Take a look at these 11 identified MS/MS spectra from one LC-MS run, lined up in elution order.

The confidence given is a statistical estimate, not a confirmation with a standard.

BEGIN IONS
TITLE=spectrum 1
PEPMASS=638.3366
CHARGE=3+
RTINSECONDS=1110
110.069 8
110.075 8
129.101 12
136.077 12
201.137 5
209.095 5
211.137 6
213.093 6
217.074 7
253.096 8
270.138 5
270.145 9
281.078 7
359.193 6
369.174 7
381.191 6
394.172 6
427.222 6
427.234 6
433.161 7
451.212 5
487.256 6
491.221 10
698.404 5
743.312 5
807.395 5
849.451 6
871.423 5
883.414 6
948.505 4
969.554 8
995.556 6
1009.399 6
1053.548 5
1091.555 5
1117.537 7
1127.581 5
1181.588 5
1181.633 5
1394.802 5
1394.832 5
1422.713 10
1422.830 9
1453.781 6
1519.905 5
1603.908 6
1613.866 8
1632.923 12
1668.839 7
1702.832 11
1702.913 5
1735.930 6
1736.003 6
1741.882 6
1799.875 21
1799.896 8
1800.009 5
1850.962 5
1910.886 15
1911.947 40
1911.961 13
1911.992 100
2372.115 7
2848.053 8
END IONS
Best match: LPDKTLQFVKDHPLM(+15.99)D (99%)
Organism: Homo sapiens
Peak assignments: 110.069 = immonium H, 211.137 = b2, 281.078 = y2, 394.172 = y3, 427.222 = y4-CH4SO, 491.221 = y4, 743.312 = y6, 807.395 = y7-CH4SO, 871.423 = y7, 1053.548 = y9-CH4SO, 1117.537 = y9, 1181.588 = y10-CH4SO, 1394.802 = a12, 1422.830 = b12, 1632.923 = b14, 1702.832 = y14, 1735.930 = y15-CH4SO, 1799.896 = y15

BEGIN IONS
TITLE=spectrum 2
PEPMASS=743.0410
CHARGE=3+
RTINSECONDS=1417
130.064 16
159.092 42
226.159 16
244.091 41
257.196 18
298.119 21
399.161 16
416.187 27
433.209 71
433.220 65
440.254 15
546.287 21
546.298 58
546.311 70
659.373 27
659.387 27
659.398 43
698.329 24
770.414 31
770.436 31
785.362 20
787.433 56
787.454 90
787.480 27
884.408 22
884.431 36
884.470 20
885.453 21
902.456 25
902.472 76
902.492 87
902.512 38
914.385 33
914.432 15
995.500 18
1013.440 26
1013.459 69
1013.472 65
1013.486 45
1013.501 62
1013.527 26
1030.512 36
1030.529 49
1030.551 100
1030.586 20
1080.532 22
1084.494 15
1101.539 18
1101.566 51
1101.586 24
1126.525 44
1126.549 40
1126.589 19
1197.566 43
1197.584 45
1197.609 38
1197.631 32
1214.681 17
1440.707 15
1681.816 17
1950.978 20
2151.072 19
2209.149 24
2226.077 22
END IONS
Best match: VPKDEEWELAQDQLIRNSG (99%)
Organism: Homo sapiens
Peak assignments: 159.092 = immonium W, 416.187 = y4-NH3, 433.220 = y4, 440.254 = b4, 546.298 = y5, 659.387 = y6, 698.329 = b6, 770.414 = y7-NH3, 787.433 = y7, 884.408 = b7, 884.470 = y8-H2O, 885.453 = y8-NH3, 902.472 = y8, 1013.459 = b8, 1013.501 = y9-NH3, 1030.529 = y9, 1101.566 = y10, 1126.549 = b9, 1197.584 = b10, 1197.631 = y11-NH3, 1214.681 = y11, 1440.707 = b12, 1681.816 = b14, 1950.978 = b16

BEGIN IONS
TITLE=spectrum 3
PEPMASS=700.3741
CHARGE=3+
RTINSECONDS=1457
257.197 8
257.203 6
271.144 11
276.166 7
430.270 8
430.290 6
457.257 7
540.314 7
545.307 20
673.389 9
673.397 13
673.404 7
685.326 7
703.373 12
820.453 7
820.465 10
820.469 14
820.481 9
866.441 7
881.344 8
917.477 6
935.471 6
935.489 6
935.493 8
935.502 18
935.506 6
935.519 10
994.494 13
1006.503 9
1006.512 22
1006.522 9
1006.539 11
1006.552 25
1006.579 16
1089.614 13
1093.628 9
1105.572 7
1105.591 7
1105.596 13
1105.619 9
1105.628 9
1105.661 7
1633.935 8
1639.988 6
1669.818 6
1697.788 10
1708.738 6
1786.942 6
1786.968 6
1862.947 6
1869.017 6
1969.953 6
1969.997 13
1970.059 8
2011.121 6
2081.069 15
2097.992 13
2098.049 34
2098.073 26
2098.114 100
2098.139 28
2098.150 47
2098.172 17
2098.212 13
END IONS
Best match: KPSINYYQVADFKDALAR (99%)
Organism: Homo sapiens
Peak assignments: 430.270 = y4, 540.314 = b5, 545.307 = y5, 673.397 = y6, 703.373 = b6, 820.469 = y7, 866.441 = b7, 917.477 = y8-H2O, 935.493 = y8, 994.494 = b8, 1006.539 = y9, 1105.596 = y10, 1669.818 = b14, 1786.942 = y15

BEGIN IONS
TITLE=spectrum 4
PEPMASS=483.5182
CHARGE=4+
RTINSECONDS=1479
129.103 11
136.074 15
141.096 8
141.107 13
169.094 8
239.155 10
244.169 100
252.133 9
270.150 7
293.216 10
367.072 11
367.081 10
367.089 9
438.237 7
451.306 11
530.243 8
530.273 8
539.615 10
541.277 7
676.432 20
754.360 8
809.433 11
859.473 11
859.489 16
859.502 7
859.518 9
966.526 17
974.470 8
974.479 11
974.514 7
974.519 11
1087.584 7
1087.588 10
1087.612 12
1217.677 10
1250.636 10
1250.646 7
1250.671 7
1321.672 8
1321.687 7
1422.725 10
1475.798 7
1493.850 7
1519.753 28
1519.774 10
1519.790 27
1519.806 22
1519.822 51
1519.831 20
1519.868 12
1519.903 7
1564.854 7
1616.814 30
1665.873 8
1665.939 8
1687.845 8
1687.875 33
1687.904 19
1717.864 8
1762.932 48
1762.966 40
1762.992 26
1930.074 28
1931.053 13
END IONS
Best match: APPTAYIDFARQKLDPK (90%)
Organism: Homo sapiens
Peak assignments: 129.103 = y1-H2O, 136.074 = immonium Y, 141.107 = a2, 169.094 = b2, 244.169 = y2, 252.133 = int(PTA-H2O), 270.150 = int(PTA), 438.237 = b5, 1217.677 = y10, 1475.798 = y12-H2O, 1493.850 = y12, 1564.854 = y13, 1665.873 = y14, 1687.875 = b15, 1762.932 = y15, 1931.053 = prec

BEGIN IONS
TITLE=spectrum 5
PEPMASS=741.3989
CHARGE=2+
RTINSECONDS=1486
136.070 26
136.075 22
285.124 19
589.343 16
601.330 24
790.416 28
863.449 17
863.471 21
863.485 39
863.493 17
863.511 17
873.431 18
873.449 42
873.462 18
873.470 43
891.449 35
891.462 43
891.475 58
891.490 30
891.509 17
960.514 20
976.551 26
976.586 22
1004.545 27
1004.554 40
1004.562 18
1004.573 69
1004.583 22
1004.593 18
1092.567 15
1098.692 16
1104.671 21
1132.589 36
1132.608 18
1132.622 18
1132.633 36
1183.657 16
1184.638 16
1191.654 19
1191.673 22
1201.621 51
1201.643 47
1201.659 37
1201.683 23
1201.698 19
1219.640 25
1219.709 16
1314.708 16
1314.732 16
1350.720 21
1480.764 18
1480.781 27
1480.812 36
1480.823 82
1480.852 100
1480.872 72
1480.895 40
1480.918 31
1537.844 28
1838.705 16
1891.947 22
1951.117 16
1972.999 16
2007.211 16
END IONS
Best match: RAVVYSNTIQSIM (99%)
Organism: Homo sapiens
Peak assignments: 136.075 = immonium Y, 589.343 = b5, 790.416 = b7, 863.471 = a8, 873.462 = b8-H2O, 891.462 = b8, 976.551 = a9, 1004.554 = b9, 1132.608 = b10, 1191.654 = a11, 1219.640 = b11, 1314.708 = b12-H2O

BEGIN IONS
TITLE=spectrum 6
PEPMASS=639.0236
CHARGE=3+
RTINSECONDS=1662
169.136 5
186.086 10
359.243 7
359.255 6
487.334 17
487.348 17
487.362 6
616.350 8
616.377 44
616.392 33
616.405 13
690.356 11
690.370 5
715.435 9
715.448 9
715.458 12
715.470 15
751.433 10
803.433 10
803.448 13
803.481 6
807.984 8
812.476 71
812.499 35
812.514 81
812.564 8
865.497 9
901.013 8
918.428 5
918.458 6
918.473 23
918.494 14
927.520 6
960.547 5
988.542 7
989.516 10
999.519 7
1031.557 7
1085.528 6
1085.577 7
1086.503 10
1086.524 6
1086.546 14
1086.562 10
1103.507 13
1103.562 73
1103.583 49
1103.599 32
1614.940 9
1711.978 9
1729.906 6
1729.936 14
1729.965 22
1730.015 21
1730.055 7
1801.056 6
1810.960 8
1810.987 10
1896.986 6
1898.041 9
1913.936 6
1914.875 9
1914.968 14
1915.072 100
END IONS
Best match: NADLFRGTLDPVEKALR (99%)
Organism: Homo sapiens
Peak assignments: 186.086 = b2, 359.243 = y3, 487.334 = y4, 616.377 = y5, 715.448 = y6, 751.433 = y13 2+, 807.984 = y14 2+, 812.499 = y7, 865.497 = y15 2+, 901.013 = y16 2+, 927.520 = y8, 988.542 = b9, 1085.528 = b10-H2O, 1086.524 = b10-NH3, 1103.562 = b10, 1614.940 = y14, 1711.978 = y15-H2O, 1729.965 = y15, 1801.056 = y16, 1915.072 = prec

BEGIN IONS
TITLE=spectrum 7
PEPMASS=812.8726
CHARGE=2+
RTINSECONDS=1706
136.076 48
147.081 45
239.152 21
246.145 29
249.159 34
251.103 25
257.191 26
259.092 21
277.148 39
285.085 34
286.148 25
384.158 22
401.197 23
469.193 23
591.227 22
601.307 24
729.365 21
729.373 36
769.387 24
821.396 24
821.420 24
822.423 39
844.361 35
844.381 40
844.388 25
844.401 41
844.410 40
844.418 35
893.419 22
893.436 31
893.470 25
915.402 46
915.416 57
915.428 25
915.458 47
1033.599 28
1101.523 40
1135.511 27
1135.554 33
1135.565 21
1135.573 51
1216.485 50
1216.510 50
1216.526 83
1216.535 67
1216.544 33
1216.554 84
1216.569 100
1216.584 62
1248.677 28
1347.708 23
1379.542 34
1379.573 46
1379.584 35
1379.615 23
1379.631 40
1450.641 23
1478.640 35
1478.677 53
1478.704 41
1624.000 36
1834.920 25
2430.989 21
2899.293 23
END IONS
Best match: REDSLQDAWDYVQ (99%)
Organism: Homo sapiens
Peak assignments: 136.076 = immonium Y, 147.081 = y1, 246.145 = y2, 286.148 = b2, 384.158 = b3-NH3, 601.307 = b5, 729.365 = b6, 844.381 = b7, 915.416 = b8, 1101.523 = b9, 1216.526 = b10, 1379.584 = b11, 1450.641 = y12-H2O, 1478.640 = b12

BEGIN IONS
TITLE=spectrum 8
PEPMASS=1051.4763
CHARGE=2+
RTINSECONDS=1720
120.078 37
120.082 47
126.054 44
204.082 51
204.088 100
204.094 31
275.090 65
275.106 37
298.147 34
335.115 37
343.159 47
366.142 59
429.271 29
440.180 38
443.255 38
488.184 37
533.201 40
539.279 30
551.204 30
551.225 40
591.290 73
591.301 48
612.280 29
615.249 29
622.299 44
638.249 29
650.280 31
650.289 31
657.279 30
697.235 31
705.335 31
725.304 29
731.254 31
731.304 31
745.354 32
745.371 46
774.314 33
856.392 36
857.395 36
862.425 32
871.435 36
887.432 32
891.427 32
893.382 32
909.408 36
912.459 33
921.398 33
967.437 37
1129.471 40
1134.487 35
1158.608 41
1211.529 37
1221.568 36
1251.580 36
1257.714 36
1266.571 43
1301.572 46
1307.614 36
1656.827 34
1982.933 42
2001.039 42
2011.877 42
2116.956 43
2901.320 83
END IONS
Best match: SGYDQVLQENSSDFQSNIA (90%)
Organism: Homo sapiens
Peak assignments: 120.082 = immonium F, 533.201 = b5-H2O, 551.204 = b5, 650.280 = b6, 745.354 = b7-H2O, 891.427 = b8, 1134.487 = b10, 1211.529 = y11, 1221.568 = b11

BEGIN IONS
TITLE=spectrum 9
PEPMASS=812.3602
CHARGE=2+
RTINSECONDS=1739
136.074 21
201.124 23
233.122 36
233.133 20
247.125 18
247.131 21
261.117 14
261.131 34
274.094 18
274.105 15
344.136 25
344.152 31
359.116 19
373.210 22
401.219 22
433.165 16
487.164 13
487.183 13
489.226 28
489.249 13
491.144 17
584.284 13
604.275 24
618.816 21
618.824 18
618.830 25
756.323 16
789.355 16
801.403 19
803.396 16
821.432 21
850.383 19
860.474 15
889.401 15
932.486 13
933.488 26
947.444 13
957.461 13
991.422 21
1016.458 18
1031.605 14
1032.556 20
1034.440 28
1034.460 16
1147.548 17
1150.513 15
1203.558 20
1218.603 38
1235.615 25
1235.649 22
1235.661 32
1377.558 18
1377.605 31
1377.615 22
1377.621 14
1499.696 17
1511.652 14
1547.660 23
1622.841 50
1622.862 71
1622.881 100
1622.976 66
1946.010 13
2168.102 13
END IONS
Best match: GTDLSGAGDPYLDDID (90%)
Organism: Homo sapiens
Peak assignments: 136.074 = immonium Y, 247.131 = y2, 274.105 = b3, 344.152 = y3-H2O, 584.284 = b7-H2O, 756.323 = b9-H2O, 850.383 = y7, 1016.458 = b11-H2O, 1034.440 = b11, 1147.548 = b12, 1150.513 = y11, 1377.558 = b14

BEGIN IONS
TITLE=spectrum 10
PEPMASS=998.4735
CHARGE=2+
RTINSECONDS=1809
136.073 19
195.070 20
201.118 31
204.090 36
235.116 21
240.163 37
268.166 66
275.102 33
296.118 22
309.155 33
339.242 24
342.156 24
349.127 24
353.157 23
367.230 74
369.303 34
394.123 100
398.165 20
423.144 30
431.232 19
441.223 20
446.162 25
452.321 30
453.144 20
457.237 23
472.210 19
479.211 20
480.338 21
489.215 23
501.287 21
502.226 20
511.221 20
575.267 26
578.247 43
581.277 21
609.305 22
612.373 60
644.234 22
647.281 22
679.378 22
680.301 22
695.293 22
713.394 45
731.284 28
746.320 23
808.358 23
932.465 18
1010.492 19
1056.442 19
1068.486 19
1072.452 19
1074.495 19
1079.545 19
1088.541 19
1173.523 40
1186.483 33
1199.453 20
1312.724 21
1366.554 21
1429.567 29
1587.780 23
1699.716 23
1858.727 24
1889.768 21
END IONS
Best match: YDDIAYSEDNPTPGIVIN (90%)
Organism: Homo sapiens
Peak assignments: 136.073 = immonium Y, 268.166 = int(PGI), 367.230 = int(PGIV), 394.123 = b3, 489.215 = b4-H2O, 578.247 = b5, 612.373 = y6, 713.394 = y7, 1072.452 = b9, 1186.483 = b10, 1366.554 = b12-H2O

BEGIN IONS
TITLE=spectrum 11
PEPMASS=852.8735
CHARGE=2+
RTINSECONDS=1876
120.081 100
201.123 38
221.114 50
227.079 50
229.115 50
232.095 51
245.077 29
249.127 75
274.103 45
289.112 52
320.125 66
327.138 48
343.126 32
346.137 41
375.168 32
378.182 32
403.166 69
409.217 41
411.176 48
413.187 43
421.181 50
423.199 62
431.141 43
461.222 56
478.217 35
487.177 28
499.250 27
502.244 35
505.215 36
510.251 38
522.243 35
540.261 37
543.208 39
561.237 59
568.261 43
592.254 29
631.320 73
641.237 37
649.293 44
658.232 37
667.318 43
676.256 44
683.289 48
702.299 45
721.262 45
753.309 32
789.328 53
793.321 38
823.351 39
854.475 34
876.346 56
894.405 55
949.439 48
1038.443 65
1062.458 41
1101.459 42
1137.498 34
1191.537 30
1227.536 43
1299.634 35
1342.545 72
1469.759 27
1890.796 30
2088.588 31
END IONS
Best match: GDFTFVSSADAEDLSGS (90%)
Organism: Homo sapiens
Peak assignments: 120.081 = immonium F, 232.095 = y3-H2O, 274.103 = int(SAD), 320.125 = b3, 403.166 = b4-H2O, 421.181 = b4, 431.141 = int(DAED), 478.217 = y5, 568.261 = b5, 649.293 = b6-H2O, 667.318 = b6, 793.321 = y8, 823.351 = b8-H2O, 894.405 = b9-H2O, 1038.443 = y11, 1137.498 = y12, 1227.536 = b12, 1342.545 = b13

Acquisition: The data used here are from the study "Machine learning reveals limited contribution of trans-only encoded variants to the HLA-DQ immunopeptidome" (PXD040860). Biological source: Homo sapiens. Protease treatment was omitted before the peptides were measured. Instrument of acquisition: TripleTOF 5600.